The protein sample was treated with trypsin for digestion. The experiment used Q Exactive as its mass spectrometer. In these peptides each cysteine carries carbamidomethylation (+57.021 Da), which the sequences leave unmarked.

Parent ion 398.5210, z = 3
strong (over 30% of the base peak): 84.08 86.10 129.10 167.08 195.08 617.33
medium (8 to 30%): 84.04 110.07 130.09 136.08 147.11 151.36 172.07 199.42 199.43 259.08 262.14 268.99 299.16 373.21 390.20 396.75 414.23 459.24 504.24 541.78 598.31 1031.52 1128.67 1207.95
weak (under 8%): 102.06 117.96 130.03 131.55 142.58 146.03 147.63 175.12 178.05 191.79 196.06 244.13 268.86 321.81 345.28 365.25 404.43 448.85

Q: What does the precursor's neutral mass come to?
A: Neutral mass = 3 × (m/z − 1.00728) = 1192.541 Da.

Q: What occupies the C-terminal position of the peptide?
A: K (lysine).

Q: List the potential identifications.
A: EM[+15.9949]GDKINGADK, 0.99

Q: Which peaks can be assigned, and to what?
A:
  84.04 immonium E-H2O
  84.08 immonium K-NH3
  86.10 immonium L/I
  102.06 a_1
  129.10 y_1-H2O
  130.09 y_1-NH3
  147.11 y_1
  244.13 y_2-H2O
  259.08 b_2-H2O
  262.14 y_2
  373.21 y_7 2+
  390.20 y_4
  414.23 int GDKI
  459.24 y_9 2+
  504.24 y_5
  617.33 y_6

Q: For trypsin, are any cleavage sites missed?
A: It contains 1, located after K5.